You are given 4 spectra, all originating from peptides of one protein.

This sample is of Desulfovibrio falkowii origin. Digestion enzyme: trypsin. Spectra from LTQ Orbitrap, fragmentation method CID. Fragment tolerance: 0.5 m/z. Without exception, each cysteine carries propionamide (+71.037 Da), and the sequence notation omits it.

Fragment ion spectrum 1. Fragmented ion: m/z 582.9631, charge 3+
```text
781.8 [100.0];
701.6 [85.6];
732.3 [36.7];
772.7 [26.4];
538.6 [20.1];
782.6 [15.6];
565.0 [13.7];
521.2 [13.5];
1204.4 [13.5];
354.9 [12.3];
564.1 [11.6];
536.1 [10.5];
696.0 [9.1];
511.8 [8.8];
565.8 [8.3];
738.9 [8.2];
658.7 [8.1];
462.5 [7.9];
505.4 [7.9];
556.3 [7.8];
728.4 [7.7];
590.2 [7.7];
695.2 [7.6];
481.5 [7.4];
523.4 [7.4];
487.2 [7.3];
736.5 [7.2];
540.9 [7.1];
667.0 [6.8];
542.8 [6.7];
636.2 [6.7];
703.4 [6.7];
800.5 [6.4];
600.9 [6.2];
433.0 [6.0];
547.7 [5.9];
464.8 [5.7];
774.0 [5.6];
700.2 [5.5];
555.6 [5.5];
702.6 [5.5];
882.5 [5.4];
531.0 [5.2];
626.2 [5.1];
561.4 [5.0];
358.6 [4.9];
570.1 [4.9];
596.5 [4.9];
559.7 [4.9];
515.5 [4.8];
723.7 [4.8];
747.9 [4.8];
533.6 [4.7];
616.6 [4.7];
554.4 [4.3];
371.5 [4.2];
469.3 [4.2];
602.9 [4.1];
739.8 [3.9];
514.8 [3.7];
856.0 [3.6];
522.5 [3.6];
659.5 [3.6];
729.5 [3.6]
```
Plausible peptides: {"ALVMKPLETQMDDQK": "firm, 99%"}
Ion assignments: y4-H2O (487.2) | y9++ (554.4) | b10++ (556.3) | y10++ (602.9) | y5 (636.2) | y11++ (667.0) | y12++ (732.3) | y13++ (781.8) | b8 (882.5) | y10 (1204.4)

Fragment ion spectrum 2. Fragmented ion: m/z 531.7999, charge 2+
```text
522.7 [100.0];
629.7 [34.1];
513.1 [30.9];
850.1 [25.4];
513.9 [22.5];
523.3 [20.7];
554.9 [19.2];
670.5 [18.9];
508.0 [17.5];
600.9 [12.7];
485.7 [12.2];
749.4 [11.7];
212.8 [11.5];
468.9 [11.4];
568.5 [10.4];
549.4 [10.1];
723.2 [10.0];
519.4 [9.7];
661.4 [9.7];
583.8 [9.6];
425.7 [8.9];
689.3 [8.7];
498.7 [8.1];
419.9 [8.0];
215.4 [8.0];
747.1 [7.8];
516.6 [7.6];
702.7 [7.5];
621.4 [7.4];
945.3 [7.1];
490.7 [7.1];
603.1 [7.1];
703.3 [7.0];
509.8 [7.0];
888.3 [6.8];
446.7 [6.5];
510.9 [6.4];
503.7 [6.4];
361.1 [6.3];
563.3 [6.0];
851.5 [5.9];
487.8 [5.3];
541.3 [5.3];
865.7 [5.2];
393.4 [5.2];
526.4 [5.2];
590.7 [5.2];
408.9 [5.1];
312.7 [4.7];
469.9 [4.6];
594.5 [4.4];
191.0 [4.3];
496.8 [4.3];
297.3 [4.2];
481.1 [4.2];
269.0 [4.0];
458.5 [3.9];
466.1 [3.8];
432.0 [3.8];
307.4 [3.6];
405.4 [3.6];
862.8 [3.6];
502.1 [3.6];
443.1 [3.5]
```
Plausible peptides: {"VLTQLFGER": "firm, 99%"}
Ion assignments: b2 (212.8) | y3 (361.1) | y7++ (425.7) | y4 (508.0) | prec-H2O++ (522.7) | b5 (554.9) | y5-H2O (603.1) | y6 (749.4) | y7 (850.1) | b8 (888.3) | y8-H2O (945.3)

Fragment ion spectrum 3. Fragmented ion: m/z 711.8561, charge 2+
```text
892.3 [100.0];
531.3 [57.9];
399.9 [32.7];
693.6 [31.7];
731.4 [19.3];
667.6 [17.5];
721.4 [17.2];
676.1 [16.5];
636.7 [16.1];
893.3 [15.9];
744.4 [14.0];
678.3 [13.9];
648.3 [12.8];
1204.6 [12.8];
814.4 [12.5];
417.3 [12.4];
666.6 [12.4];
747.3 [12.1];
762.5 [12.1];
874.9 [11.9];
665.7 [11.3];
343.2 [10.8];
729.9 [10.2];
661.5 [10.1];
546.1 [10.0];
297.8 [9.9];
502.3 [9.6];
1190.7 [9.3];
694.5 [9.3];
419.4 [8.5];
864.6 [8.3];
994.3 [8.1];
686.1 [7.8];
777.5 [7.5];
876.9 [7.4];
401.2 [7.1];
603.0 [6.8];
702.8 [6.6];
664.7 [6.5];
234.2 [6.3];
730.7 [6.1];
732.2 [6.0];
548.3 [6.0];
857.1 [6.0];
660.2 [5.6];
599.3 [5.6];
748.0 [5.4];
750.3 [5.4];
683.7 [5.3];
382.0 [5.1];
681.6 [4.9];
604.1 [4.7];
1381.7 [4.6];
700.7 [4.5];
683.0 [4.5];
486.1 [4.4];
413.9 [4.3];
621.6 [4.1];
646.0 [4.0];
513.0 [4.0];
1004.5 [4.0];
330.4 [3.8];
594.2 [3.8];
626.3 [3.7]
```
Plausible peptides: {"FASLEKTDPEASK": "firm, 99%"}
Ion assignments: y2 (234.2) | b4-H2O (401.2) | b4 (419.4) | y5 (531.3) | b5 (548.3) | y11++ (603.0) | a6 (648.3) | b6 (676.1) | prec-H2O++ (702.8) | y7 (747.3) | b7 (777.5) | b8 (892.3) | b8 iso1 (893.3) | y9 (1004.5) | y11 (1204.6)

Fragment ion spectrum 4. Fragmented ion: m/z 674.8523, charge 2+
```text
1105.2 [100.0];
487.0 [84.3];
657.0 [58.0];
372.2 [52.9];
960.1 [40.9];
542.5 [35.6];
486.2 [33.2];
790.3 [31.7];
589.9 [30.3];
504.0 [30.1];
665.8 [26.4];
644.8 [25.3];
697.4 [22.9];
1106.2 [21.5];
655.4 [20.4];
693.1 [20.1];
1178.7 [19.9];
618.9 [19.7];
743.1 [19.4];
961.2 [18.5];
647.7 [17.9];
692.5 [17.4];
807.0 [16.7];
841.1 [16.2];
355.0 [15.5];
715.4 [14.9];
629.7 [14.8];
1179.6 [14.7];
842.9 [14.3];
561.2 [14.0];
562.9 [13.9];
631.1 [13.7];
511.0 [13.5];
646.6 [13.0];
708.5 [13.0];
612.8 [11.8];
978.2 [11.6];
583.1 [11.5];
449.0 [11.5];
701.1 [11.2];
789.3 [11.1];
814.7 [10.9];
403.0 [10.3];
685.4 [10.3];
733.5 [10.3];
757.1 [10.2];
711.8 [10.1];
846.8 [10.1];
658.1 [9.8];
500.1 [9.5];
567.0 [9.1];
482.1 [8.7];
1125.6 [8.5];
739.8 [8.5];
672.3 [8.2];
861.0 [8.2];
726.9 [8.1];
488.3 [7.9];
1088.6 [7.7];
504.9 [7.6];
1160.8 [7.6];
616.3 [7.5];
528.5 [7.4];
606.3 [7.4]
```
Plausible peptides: {"AVYDNMLGLQPK": "firm, 99%"}
Ion assignments: y3 (372.2) | b4 (449.0) | y5 (542.5) | y10++ (589.9) | y6 (655.4) | prec-H2O++ (665.8) | b7-H2O (789.3) | b7-NH3 (790.3) | b10-NH3 (1088.6) | y10 (1178.7) | y10 iso1 (1179.6)

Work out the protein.
Pyruvate:ferredoxin oxidoreductase (nifJ, A0ABQ0EAY1).

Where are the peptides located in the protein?
AVYDNMLGLQPK (375-386), ALVMKPLETQMDDQK (759-773), VLTQLFGER (822-830), FASLEKTDPEASK (1134-1146).

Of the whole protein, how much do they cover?
49 of its 1178 residues (4%).